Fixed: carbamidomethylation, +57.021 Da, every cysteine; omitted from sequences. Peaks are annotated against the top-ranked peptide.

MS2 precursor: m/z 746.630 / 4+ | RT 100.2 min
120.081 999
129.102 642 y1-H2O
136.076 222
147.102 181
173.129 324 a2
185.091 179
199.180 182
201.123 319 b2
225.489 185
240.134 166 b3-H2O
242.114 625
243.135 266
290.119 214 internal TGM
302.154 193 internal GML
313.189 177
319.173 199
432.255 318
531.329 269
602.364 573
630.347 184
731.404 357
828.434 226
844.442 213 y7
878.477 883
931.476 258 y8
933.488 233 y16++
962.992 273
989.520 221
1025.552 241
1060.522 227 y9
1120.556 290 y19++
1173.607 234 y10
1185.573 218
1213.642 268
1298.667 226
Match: VTGMLLEMDQTEVLHLIESPDDLKEK - fairly high, 90%
Mods: none; Formula: C129H215N31O45S2; Calculated monoisotopic mass: 2982.4930 Da; Intensity explained: 31%; Cleavages seen: 7 of 25; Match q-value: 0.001; Source protein: Polyadenylate-binding protein (LOC101264108, A0A494G8K5); Residues: 599-624; Taxon: Solanum lycopersicum

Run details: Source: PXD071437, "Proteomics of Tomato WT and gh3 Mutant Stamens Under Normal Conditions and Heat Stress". The sample material stems from Solanum lycopersicum. The protein sample was treated with trypsin for digestion. The mass spectrometer used for acquisition was Q Exactive.